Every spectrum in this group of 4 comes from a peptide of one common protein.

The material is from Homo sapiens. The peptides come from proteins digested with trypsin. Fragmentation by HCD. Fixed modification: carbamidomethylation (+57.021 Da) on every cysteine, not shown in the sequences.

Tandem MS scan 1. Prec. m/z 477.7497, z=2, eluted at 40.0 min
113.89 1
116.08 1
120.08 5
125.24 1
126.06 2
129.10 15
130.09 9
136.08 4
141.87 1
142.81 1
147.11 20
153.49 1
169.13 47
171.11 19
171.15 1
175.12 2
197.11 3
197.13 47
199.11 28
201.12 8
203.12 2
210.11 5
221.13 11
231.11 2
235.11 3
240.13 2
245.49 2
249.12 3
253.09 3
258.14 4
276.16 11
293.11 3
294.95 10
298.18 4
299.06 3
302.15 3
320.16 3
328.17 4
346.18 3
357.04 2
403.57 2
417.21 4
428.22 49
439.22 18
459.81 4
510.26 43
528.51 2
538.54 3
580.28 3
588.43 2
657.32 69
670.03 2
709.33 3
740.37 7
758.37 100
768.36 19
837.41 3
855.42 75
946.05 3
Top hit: VPTFAYEK
Confidence: confident, 99%
Labelled peaks:
120.08	Imm-F
129.10	y1-H2O
130.09	y1-NH3
136.08	Imm-Y
147.11	y1
169.13	a2
171.11	internal-PT-CO
197.13	b2
199.11	internal-PT
221.13	internal-TF-CO
231.11	internal-TF-H2O
235.11	internal-AY
249.12	internal-TF
258.14	y2-H2O
276.16	y2
293.11	internal-YE
298.18	b3
320.16	y5-H2O(2+)
328.17	internal-PTF-H2O
346.18	internal-PTF
417.21	internal-PTFA
428.22	y7(2+)
439.22	y3
510.26	y4
580.28	internal-PTFAY
657.32	y5
740.37	y6-H2O
758.37	y6
837.41	y7-H2O
855.42	y7

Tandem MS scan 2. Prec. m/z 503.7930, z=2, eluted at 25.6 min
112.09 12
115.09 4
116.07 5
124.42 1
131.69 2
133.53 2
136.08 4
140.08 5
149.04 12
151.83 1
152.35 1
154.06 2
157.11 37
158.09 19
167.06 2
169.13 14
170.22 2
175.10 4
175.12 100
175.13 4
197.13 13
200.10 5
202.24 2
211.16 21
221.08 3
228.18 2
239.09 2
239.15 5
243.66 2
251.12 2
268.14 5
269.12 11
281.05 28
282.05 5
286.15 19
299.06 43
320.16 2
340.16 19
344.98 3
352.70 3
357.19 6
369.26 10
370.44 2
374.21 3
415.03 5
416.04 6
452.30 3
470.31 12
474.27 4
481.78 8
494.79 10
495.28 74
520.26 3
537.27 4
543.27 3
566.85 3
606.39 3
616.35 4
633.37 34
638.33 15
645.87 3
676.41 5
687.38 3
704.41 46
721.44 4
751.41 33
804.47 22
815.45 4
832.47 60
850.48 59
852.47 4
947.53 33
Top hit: RVITYAQR
Confidence: confident, 99%
Labelled peaks:
112.09	Imm-R-NH3
136.08	Imm-Y
157.11	y1-H2O
158.09	y1-NH3
175.12	y1
200.10	internal-AQ
228.18	a2
239.15	b2-NH3
286.15	y2-NH3
352.70	b6(2+)
357.19	y3-NH3
369.26	b3
374.21	y3
452.30	b4-H2O
470.31	b4
494.79	precursor-H2O(2+)
495.28	precursor-NH3(2+)
520.26	y4-NH3
537.27	y4
633.37	b5
638.33	y5
676.41	a6
687.38	b6-NH3
704.41	b6
751.41	y6
804.47	a7
815.45	b7-NH3
832.47	b7
850.48	y7

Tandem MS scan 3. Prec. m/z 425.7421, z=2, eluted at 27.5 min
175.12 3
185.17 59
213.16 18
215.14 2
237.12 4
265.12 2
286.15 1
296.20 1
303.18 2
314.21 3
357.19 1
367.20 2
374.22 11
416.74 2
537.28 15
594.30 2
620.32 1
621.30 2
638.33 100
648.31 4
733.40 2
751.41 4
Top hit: VITYAQR
Confidence: confident, 99%
Labelled peaks:
175.12	y1
185.17	a2
213.16	b2
215.14	internal-IT
237.12	internal-TY-CO
265.12	internal-TY
286.15	y2-NH3
296.20	b3-H2O
303.18	y2
314.21	b3
357.19	y3-NH3
367.20	y6-H2O(2+)
374.22	y3
416.74	precursor-H2O(2+)
537.28	y4
620.32	y5-H2O
621.30	y5-NH3
638.33	y5
733.40	y6-H2O
751.41	y6

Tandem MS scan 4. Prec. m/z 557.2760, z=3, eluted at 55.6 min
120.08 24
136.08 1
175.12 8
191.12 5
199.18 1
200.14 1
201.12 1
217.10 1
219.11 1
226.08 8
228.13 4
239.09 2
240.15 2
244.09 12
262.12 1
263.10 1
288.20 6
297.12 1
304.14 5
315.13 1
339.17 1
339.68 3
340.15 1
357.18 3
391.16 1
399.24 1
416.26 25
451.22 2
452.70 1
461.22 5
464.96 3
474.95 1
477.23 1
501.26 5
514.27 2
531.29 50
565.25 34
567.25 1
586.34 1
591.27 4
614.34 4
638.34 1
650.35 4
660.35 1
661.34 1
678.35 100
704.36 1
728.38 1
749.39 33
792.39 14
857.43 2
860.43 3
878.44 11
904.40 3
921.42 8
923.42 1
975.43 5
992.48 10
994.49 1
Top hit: RM(+15.99)FNLNEAFDQLR
Confidence: confident, 99%
Labelled peaks:
120.08	Imm-F
175.12	y1
191.12	internal-AF-CO
200.14	internal-NL-CO
219.11	internal-AF
226.08	internal-NE-H2O
228.13	internal-NL
240.15	b2-CH4SO
244.09	internal-NE
262.12	internal-FN
263.10	internal-FD
288.20	y2
297.12	internal-NEA-H2O
304.14	b2
315.13	internal-NEA
339.17	internal-LNE-H2O
339.68	y5(2+)
357.18	internal-LNE
391.16	internal-FDQ
399.24	y3-NH3
416.26	y3
451.22	b3
452.70	b7-NH3(2+)
461.22	b7(2+)
501.26	b4-CH4SO
514.27	y4-NH3
531.29	y4
565.25	b4
614.34	b5-CH4SO
660.35	y5-H2O
661.34	y5-NH3
678.35	y5
728.38	b6-CH4SO
749.39	y6
792.39	b6
857.43	b7-CH4SO
860.43	y7-H2O
878.44	y7
904.40	b7-NH3
921.42	b7
975.43	b8-NH3

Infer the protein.
Fer3-like protein (FERD3L, Q96RJ6).

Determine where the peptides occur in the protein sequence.
RVITYAQR (96-103), VITYAQR (97-103), RMFNLNEAFDQLR (113-125), VPTFAYEK (128-135).

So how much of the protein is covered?
29 of its 166 residues (17%).